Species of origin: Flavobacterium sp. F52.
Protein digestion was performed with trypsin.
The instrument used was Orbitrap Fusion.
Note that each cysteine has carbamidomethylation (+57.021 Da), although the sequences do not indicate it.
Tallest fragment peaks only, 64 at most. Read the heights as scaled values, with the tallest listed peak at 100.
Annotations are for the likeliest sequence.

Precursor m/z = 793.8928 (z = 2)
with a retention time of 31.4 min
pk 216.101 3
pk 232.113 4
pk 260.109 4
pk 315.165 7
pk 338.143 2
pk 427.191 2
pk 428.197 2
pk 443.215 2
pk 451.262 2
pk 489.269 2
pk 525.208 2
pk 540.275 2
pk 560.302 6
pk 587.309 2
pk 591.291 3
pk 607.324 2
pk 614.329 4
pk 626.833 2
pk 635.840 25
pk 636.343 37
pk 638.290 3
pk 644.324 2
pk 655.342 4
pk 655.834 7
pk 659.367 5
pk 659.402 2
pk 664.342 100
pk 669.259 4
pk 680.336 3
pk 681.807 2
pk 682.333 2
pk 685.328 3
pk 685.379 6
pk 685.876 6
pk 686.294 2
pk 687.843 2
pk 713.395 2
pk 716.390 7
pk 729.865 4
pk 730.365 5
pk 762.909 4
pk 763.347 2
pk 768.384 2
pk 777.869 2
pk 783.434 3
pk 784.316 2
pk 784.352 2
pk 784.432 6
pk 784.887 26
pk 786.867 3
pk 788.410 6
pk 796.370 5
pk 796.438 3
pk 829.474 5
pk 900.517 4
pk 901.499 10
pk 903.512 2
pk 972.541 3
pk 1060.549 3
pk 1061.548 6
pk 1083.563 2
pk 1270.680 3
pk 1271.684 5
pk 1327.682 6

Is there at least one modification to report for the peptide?
No, nothing to report.

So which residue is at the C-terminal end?
Lysine, K.

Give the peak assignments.
489.27 is y4, 560.30 is y5 +A, 659.37 is y6 +V, 788.41 is y7 +E, 901.50 is y8 +L, 972.54 is y9 +A, 587.31 is y11^2 +SN, 1327.68 is y13 +PG, 664.34 is y13^2, 729.87 is y14^2 +M, 260.11 is b2 +QM, 686.29 is b7, 655.34 is y13-H2O^2, 655.83 is y13-NH3^2, 669.26 is b7-NH3, 232.11 is a2, 784.89 is p-H2O^2, 427.19 is PGSNA internal, 540.28 is PGSNAL internal, 730.37 is y14^2 M+1

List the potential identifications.
QMPGSNALEVAENVK
Estimated probability: 0.99
Next best: none found
Looks chimeric with: TNVPICALGGSVATPK (2+), giving 315.17 is b3, 685.33 is b6, 716.39 is y8, 829.47 is y9, 900.52 is y10, 1060.55 is y11, 1270.68 is y13